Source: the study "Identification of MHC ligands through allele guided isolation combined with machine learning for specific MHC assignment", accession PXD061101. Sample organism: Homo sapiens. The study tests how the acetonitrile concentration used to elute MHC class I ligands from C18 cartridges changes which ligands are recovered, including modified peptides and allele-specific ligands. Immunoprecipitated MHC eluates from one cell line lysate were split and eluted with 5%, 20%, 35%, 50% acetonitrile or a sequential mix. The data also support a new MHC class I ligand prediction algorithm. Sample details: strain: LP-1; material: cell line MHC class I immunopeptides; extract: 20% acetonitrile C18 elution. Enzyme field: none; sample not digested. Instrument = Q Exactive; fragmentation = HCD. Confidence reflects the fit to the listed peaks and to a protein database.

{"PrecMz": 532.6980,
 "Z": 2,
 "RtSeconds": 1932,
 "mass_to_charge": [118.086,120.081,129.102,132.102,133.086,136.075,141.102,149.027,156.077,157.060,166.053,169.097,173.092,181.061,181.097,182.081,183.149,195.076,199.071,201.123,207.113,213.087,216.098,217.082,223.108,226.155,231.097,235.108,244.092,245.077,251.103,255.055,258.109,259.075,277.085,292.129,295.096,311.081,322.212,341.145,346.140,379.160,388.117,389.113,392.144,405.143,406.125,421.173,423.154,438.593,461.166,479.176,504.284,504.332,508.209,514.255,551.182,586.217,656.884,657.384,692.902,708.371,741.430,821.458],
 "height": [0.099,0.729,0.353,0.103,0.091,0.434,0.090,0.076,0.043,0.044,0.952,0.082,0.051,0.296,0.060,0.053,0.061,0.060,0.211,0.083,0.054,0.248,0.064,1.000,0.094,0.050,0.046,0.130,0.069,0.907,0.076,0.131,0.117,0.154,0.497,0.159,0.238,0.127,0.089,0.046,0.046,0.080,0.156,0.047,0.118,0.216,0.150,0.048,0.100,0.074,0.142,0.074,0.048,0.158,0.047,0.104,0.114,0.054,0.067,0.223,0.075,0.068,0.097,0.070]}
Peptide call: DEFSYQEM(+15.99)
Reliability: 99%
PTMs: oxidation on M8; Calculated mass: 1063.3804 Da; Error: +0.9 ppm; Matched intensity: 60%; Measured neutral mass: 1063.381 Da; Residues the ladder does not order: D1-E2
Interpreted peaks: 166.053 y1, 295.096 y2, 423.154 y3, 586.217 y4, 245.077 b2, 392.144 b3, 479.176 b4, 231.097 y2-CH4SO, 277.085 y2-H2O, 405.143 y3-H2O, 406.125 y3-NH3, 461.166 b4-H2O, 217.082 a2, 207.113 FS-CO internal, 223.108 SY-CO internal, 235.108 FS internal, 251.103 SY internal, 258.109 QE internal, 292.129 YQ internal, 379.160 SYQ internal, 421.173 YQE internal, 120.081 F immonium, 136.075 Y immonium